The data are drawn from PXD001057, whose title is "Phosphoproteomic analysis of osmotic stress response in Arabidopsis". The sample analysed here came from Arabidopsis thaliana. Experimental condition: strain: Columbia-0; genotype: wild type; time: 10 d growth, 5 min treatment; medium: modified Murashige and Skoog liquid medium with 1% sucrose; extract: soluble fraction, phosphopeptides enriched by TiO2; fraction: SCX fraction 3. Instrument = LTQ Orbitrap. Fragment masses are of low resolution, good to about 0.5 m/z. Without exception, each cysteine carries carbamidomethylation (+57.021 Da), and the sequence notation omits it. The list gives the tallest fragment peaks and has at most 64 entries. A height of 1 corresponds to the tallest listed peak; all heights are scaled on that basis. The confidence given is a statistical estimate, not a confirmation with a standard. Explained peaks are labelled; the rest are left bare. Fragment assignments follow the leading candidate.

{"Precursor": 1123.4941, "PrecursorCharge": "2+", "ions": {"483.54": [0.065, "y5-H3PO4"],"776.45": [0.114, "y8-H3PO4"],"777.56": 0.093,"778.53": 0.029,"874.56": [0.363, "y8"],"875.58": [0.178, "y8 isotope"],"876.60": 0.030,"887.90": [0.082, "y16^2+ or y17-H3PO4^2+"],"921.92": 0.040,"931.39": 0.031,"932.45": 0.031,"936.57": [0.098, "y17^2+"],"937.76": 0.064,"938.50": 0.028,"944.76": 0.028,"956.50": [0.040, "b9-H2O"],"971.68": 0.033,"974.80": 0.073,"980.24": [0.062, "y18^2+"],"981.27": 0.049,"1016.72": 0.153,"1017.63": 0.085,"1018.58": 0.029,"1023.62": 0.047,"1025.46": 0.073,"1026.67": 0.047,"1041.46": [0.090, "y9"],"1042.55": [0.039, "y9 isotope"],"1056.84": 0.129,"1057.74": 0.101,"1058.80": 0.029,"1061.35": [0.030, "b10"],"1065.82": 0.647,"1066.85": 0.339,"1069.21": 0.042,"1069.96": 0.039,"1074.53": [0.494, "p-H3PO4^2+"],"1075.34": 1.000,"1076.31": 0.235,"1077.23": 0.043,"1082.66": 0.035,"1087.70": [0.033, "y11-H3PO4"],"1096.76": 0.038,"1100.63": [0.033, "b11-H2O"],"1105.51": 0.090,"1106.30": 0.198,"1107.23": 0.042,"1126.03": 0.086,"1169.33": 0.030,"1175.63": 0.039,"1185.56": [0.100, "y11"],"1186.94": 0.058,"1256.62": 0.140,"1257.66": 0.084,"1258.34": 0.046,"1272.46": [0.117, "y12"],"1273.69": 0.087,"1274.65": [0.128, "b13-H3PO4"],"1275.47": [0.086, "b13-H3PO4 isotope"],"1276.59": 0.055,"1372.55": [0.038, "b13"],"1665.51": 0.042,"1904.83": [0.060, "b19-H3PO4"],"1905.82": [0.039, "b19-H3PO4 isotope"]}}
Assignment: LSSSPQCTLSGSS[Phospho]PPVGS[Phospho]LPK
How sure: high
Modifications: phosphorylation on S13 and phosphorylation on S18
Monoisotopic mass: 2244.9739 Da
Mass error: -0.1 ppm
Share of listed intensity explained: 33%
Cleavages seen: 6 of 20
Source protein: La-related protein 1A (LARP1A, Q940X9)
Location: 632-652
Observed mass: 2244.974 Da